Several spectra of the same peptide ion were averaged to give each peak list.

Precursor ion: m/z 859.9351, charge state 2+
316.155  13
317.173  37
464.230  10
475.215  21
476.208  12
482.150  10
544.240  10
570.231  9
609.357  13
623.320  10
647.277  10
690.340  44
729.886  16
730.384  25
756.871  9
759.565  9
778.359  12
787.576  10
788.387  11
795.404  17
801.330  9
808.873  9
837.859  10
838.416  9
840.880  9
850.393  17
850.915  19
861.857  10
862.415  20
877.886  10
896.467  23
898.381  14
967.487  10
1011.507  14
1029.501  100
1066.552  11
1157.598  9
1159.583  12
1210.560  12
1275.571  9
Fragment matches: 1029.50 y9, 1157.60 y10, 729.89 y13++, 475.22 b4, 690.34 b6, 1011.51 y9-H2O, 544.24 b5-H2O, 850.92 p-H2O++, 317.17 TSK internal, 730.38 y13++ iso1
Sequence: MEITSKPTALDEIDR (confidence 90%)
Monoisotopic mass: 1717.8557 Da
Backbone bonds with an ion: 4 of 14
Stretches of unproven order: M1-E2, I3-T4, P7-R15

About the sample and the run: In terms of species, the sample is from Zea mays. Fragmentation = CID.